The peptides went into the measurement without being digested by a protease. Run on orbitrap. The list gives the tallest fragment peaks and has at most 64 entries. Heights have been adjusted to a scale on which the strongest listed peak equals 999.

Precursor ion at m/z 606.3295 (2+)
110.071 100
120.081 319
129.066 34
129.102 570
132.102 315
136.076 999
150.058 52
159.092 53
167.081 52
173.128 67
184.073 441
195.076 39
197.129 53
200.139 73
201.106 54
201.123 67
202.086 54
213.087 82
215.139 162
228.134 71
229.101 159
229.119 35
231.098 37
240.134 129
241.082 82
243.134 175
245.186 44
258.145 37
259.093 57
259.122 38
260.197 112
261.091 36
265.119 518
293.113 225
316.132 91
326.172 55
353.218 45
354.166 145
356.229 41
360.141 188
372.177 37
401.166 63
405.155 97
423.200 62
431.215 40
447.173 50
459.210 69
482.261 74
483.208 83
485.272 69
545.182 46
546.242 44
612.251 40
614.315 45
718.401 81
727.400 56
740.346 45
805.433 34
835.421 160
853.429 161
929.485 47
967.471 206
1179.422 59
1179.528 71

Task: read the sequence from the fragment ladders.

Precursor m/z 606.3295, charge 2+, neutral mass 1210.644 Da.

Here is the b series, read from the N-terminus and starting from a proton (1.007):
b2 241.082: +240.075 = a gap consistent with C + H
b3 354.166: +113.084 = L/I
b4 483.208: +129.042 = E
b5 612.251: +129.043 = E
b6 740.346: +128.095 = K
b7 853.429: +113.083 = L/I
b8 967.471: +114.042 = N
Last b ion to MH+ minus water: 226.17 = possibly L/I + L/I

So far the sequence reads <240.075>LEEKLN<226.17>, with masses in place of the unread parts. L is written for L/I.

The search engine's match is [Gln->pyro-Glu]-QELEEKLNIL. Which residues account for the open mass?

[Gln->pyro-Glu]-QE accounts for the 240.075 gap (calc. 240.075).
IL accounts for the 226.17 gap (calc. 226.168).
Whole peptide: calculated 1210.645 Da, measured 1210.644.

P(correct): 0.99
Explained peaks: 132.102 is y1, 967.471 is b8, 853.429 is b7, 835.421 is b7-H2O, 354.166 is b3, 483.208 is b4, 241.082 is b2, 213.087 is a2, 326.172 is a3, 740.346 is b6, 245.186 is y2, 612.251 is b5